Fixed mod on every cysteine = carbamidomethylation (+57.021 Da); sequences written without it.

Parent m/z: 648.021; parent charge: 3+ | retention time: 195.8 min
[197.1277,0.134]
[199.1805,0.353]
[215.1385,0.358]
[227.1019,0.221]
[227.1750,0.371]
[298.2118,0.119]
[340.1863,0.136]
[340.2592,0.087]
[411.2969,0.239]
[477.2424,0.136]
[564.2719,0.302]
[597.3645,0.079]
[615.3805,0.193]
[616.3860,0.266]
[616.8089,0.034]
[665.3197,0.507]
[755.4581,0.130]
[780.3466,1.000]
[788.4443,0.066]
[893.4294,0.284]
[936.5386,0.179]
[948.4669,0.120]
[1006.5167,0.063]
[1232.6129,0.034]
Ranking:
* LLLAIGEPELIDTSTNSR (50%)
* LLLAIGEPELLDTSTNSR (50%)
The sequence fits with Ile and with Leu.
Measured neutral mass: 1941.041 Da
Peak identities (first sequence):
477.2424  y4
564.2719  y5
665.3197  y6
780.3466  y7
893.4294  y8
1006.5167  y9
1232.6129  y11
616.8089  y11^2
227.1750  b2
340.2592  b3
411.2969  b4
936.5386  b9
199.1805  a2
227.1019  int EP
298.2118  int LLA
340.1863  int PEL

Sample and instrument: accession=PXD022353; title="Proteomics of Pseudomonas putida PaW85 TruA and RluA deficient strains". Source species: Pseudomonas putida KT2440. Experimental condition: strain: PaW85 (KT2440 isogenic); material: whole cells; genotype: rluA deletion; medium: M9 glucose + casamino acids; time: mid-log phase. Protease: trypsin. The experiment used LTQ Orbitrap XL as its mass spectrometer.